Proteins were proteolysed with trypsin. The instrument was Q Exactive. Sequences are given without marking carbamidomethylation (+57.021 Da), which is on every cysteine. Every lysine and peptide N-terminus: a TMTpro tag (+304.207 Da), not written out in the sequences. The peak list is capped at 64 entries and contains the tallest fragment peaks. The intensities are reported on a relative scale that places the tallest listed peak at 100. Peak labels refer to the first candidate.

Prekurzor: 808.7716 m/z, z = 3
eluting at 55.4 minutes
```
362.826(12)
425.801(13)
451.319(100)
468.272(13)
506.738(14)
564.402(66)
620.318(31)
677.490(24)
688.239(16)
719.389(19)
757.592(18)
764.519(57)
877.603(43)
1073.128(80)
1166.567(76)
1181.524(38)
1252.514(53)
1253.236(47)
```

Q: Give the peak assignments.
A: y1 = 451.319 | y2 = 564.402 | y3 = 677.490 | y4 = 764.519 | y5 = 877.603 | b3 = 620.318 | b4 = 719.389 | b8 = 1166.567

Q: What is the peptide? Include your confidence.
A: EGEVTTMNHEDLSLLK
Match confidence: confident, 99%

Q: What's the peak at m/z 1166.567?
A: Assignment for m/z 1166.567: b8, i.e. the first 8 residues (EGEVTTMN), charge 1+.

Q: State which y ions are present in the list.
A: y1, y2, y3, y4 and y5.

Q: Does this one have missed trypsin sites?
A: Zero missed sites.

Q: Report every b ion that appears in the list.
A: b3, b4 and b8.